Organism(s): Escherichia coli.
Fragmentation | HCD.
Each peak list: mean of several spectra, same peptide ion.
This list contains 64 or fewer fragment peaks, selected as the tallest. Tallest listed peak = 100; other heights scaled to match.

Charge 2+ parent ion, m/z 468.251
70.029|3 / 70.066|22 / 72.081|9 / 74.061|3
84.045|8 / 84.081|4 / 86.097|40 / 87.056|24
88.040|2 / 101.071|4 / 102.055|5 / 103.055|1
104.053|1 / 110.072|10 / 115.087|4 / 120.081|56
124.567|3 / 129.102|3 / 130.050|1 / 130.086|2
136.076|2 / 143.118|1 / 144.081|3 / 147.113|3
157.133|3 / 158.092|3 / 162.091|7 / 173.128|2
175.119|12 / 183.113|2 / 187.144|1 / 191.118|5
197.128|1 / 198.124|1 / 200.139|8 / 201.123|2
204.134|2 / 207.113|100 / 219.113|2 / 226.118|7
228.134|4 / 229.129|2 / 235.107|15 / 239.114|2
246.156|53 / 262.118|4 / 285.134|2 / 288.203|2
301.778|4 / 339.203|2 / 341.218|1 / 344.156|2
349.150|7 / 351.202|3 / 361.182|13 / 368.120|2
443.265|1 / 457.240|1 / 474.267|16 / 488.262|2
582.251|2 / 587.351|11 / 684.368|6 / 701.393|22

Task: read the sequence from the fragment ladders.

Charge 2+ and m/z 468.251 put the neutral mass of the precursor at 934.487 Da.

y ladder, read from the C-terminal end, beginning with water plus a proton (19.018):
y1 175.119: +156.101 = R
y2 246.156: +71.037 = A
y3 361.182: +115.026 = D
y4 474.267: +113.085 = L/I
y5 587.351: +113.084 = L/I
y6 701.393: +114.042 = N
Final y -> MH+: 234.10 = possibly A + Y, or F + S, or H + P

b ions, from the N-terminus, starting at a proton (1.007):
b2 235.107: +234.100 = possibly A + Y, or F + S, or H + P
b3 349.150: +114.043 = N

That gives <gap 234.100>NLLDAR; these steps do not settle the rest. Mass does not tell L from I, so L stands for either.

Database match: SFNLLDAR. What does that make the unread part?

234.100 Da is SF, whose residues add up to 234.100.
Calculated mass 934.487 Da; observed 934.487 Da.

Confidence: near certain
Interpreted peaks:
  86.097 imm. L/I
  87.056 imm. N
  88.040 imm. D
  120.081 imm. F
  158.092 y(1)-NH3+
  175.119 y(1)+
  200.139 int NL-CO
  207.113 a(2)+
  228.134 int NL
  229.129 y(2)-NH3+
  235.107 b(2)+
  246.156 y(2)+
  262.118 int FN
  341.218 int NLL
  344.156 y(3)-NH3+
  349.150 b(3)+
  351.202 y(6)++
  361.182 y(3)+
  457.240 y(4)-NH3+
  474.267 y(4)+
  587.351 y(5)+
  684.368 y(6)-NH3+
  701.393 y(6)+